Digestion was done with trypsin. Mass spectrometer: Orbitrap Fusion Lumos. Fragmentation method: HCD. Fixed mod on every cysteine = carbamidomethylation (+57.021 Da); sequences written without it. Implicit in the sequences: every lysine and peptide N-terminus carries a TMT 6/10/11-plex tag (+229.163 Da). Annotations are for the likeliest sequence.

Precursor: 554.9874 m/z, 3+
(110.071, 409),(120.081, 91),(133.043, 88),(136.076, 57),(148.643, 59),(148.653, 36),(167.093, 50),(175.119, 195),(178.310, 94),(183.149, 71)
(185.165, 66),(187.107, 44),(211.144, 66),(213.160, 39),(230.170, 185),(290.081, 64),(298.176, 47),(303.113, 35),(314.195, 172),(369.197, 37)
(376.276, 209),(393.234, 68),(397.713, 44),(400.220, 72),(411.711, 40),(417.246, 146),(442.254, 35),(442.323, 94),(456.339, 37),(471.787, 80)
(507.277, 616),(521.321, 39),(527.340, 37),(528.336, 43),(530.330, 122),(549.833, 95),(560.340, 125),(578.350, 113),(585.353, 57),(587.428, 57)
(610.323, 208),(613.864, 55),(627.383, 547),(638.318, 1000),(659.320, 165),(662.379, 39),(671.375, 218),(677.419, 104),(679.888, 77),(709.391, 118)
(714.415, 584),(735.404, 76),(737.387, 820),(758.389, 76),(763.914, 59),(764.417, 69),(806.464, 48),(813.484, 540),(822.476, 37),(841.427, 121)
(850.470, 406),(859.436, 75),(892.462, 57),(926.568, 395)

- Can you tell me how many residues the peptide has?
  The peptide has 12 residues.

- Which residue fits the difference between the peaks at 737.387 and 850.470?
  Taking the difference yields 113.083, in agreement with leucine or isoleucine (L/I), residue mass 113.084.

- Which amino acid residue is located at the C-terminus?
  The residue is arginine (R).

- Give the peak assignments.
  y1	175.119
y3	417.246
y4	530.330
y5	627.383
y5^2+	314.195
y6	714.415
y7	813.484
y8	926.568
b1	393.234
b2	507.277
b3	638.318
b4	737.387
b5	850.470
y3-17	400.220
a3	610.323
a4	709.391
a5	822.476
int(PI-28)	183.149
int(VI-28)	185.165
int(VS)	187.107
int(PI)	211.144
int(VI)	213.160
int(SPI)	298.176
Y immonium	136.076
intact tag	230.170

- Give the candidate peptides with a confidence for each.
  {"YNMVIVSPILER": "near certain"}

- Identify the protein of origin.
  Beta-ureidopropionase (PYD3, Q8H183), residues 174 to 185 (shared; other genes: 1).

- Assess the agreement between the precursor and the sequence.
  Error +1.6 ppm vs. calculated m/z 554.9865.